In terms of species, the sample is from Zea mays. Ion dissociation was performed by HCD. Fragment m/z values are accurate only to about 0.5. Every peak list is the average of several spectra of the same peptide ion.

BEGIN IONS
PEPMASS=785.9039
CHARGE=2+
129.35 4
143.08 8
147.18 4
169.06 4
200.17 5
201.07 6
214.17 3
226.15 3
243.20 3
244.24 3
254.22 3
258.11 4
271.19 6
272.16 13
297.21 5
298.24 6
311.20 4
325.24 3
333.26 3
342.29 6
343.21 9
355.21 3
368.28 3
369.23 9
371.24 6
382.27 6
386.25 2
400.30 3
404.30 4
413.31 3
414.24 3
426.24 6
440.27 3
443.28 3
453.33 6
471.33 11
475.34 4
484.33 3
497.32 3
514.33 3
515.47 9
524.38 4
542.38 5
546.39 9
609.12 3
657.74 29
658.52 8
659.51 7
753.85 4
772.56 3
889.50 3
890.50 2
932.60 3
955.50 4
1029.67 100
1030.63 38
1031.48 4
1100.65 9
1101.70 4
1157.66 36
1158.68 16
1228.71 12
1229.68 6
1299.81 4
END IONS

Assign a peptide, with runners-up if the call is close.
- AAEAAGAPC(cam)LIAAATGR: 99%

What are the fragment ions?
y3 at 333.26, y4 at 404.30, y5 at 475.34, y6 at 546.39, y8 at 772.56, y9 at 932.60, y10 at 1029.67, y10^2 at 515.47, y11 at 1100.65, y12 at 1157.66, y13 at 1228.71, y14 at 1299.81, b2 at 143.08, b3 at 272.16, b4 at 343.21, b5 at 414.24, b6 at 471.33, b7 at 542.38, y2-18 at 214.17, b3-18 at 254.22, b4-18 at 325.24, b6-18 at 453.33, b7-18 at 524.38, a6 at 443.28, a7 at 514.33, y10+i at 1030.63, y11+i at 1101.70, y12+i at 1158.68, y13+i at 1229.68

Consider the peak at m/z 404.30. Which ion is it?
The identity of the m/z 404.30 peak is y4: the last 4 residues (ATGR), charge 1+.